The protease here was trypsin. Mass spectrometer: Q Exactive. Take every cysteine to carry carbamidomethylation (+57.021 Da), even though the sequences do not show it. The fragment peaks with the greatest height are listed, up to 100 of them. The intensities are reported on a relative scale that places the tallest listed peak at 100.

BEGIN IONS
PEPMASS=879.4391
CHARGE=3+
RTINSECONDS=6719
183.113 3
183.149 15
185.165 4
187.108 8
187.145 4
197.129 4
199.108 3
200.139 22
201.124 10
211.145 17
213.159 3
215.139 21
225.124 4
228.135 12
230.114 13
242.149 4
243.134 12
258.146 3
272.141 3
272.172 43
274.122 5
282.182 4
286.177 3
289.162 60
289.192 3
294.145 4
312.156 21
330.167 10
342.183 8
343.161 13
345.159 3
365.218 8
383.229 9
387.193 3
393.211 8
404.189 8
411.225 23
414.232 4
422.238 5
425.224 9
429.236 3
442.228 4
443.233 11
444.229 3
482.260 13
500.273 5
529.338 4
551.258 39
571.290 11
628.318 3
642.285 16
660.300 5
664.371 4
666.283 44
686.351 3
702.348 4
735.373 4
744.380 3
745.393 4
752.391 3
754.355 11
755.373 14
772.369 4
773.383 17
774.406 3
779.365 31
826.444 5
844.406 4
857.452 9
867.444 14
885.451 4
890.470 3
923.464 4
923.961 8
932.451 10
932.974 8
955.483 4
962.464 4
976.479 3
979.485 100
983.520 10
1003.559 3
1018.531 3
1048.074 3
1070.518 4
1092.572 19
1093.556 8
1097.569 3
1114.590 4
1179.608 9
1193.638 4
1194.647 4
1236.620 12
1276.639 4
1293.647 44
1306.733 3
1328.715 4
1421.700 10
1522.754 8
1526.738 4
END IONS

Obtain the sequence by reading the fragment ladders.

Neutral precursor mass: 2635.295 Da, from m/z 879.4391 at charge 3+.

y-ion ladder, read starting at the C-terminus, from H2O plus a proton (19.018):
y2 289.162: +270.144 = a mass that would fit N + R
y3 404.189: +115.027 = D
y4 551.258: +147.069 = F
y5 666.283: +115.025 = D
y6 779.365: +113.082 = L/I
y8 979.485: +200.120 = a mass that would fit L/I + S, or T + V
y9 1092.572: +113.087 = L/I
y10 1179.608: +87.036 = S
y11 1236.620: +57.012 = G
y12 1293.647: +57.027 = G
y13 1421.700: +128.053 = Q
y14 1522.754: +101.054 = T
Mass difference, last y ion to MH+: 1113.55 = a gap of unknown composition

The b ladder begins at 1.007 (a proton) and is read from the N-terminus:
b2 243.134: +242.127 = a mass that would fit E + L/I, or K + N
b3 330.167: +87.033 = S
b4 429.236: +99.069 = V
b5 500.273: +71.037 = A
b6 660.300: +160.027 = C(+57.02)
b7 773.383: +113.083 = L/I
b9 983.520: +210.137 = a mass that would fit L/I + P

Between the cleavages of b 983.520 and y 1522.754, by the precursor mass: 131.04 = M

The steps fix <gap 242.127>SVACL<gap 210.137>MTQGGSL<gap 200.120>LDFD<gap 270.144>, where a mass stands for residues that they leave open. L stands for leucine or isoleucine, which have the same mass.

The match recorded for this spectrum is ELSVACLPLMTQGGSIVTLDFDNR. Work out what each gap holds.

EL accounts for the 242.127 gap (calc. 242.127).
PL accounts for the 210.137 gap (calc. 210.137).
VT accounts for the 200.120 gap (calc. 200.116).
NR accounts for the 270.144 gap (calc. 270.144).
Whole peptide: calculated 2635.299 Da, measured 2635.295.

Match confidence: 0.99
Interpreted peaks: int(LS-H2O) at 183.11 | int(LP-CO) at 183.15 | int(IV-CO) at 185.17 | int(SV) at 187.11 | int(LS) at 201.12 | int(LP) at 211.15 | int(IV) at 213.16 | a2 at 215.14 | b2-H2O at 225.12 | int(TQ) at 230.11 | b2 at 243.13 | int(SVA) at 258.15 | int(CL) at 274.12 | y2 at 289.16 | b3-H2O at 312.16 | b3 at 330.17 | int(PLM) at 342.18 | int(ACL) at 345.16 | y3 at 404.19 | b4-H2O at 411.23 | b4 at 429.24 | int(PLMT) at 443.23 | int(VACL) at 444.23 | b5-H2O at 482.26 | b5 at 500.27 | y4 at 551.26 | int(PLMTQ) at 571.29 | b6-H2O at 642.29 | b6 at 660.30 | y5 at 666.28 | y13-H2O^2 at 702.35 | a7 at 745.39 | b7-H2O at 755.37 | b7 at 773.38 | y6 at 779.37 | y17-H2O^2 at 923.46 | y17-NH3^2 at 923.96 | y8-NH3 at 962.46 | y8 at 979.49 | b9 at 983.52 | y9 at 1092.57 | y10 at 1179.61 | y11 at 1236.62 | y12 at 1293.65 | y13 at 1421.70 | y14 at 1522.75 | b15-H2O at 1526.74